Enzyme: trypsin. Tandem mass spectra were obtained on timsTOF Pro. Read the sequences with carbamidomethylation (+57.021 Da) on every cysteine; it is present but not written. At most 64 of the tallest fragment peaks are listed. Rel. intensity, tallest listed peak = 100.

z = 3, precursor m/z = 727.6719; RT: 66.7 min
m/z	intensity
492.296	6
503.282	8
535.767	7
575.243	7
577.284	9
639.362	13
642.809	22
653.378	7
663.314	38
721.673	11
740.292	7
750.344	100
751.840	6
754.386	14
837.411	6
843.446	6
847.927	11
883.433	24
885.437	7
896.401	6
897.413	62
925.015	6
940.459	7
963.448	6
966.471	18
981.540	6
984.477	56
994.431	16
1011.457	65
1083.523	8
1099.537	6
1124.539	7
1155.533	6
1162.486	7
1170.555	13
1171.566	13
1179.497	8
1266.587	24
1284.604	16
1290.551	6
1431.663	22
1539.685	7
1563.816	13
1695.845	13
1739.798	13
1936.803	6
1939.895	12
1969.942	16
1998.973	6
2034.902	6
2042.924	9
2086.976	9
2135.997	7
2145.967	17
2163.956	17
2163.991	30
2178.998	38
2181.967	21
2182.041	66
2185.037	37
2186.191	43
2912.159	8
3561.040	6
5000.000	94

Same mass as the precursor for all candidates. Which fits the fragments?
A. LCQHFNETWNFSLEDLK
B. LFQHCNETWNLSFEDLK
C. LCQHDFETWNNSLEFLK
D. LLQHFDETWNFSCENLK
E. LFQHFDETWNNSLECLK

D, i.e. LLQHFDETWNFSCENLK. b and y ions matched to peaks: 1 for A, 1 for B, 1 for C, 15 for D and 1 for E.

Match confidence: 0.99
Labelled peaks:
492.296 b4
503.282 y4
639.362 b5
642.809 b10++
663.314 y5
721.673 parent-H2O+++
750.344 y6
754.386 b6
883.433 b7
897.413 y7
966.471 b8-H2O
984.477 b8
994.431 y8-NH3
1011.457 y8
1170.555 b9
1171.566 b9 M+1
1266.587 b10-H2O
1284.604 b10
1431.663 b11
2034.902 b16